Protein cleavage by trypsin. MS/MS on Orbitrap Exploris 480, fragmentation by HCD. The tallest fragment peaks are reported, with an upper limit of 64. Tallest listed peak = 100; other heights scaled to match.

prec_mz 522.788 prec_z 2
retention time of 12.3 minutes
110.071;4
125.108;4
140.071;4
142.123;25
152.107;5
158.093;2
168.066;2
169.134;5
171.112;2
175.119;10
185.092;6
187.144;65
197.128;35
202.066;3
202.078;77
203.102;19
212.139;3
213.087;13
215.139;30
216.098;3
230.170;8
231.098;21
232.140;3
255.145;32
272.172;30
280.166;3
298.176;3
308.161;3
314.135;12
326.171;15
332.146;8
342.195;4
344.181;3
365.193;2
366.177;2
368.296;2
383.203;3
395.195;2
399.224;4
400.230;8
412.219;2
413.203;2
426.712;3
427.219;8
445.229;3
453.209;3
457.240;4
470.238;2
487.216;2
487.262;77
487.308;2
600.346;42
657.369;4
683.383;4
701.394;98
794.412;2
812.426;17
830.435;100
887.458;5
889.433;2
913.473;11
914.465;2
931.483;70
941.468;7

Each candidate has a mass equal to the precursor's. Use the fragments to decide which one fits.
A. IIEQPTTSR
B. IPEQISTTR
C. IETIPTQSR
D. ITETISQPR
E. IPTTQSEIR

D fits best. Number of matched b and y ions: 2 for A, 2 for B, 4 for C, 11 for D and 2 for E.

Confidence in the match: firm
Peak identities:
  175.119 y1+
  272.172 y2+
  400.230 y3+
  487.262 y4+
  600.346 y5+
  701.394 y6+
  830.435 y7+
  931.483 y8+
  215.139 b2+
  344.181 b3+
  445.229 b4+
  158.093 y1-NH3+
  255.145 y2-NH3+
  383.203 y3-NH3+
  470.238 y4-NH3+
  683.383 y6-H2O+
  342.195 y6-H2O++
  812.426 y7-H2O+
  913.473 y8-H2O+
  914.465 y8-NH3+
  457.240 y8-H2O++
  197.128 b2-H2O+
  326.171 b3-H2O+
  427.219 b4-H2O+
  187.144 a2+
  203.102 int TE-CO
  213.087 int TE-H2O
  216.098 int SQ
  231.098 int TE
  314.135 int TET-H2O
  332.146 int TET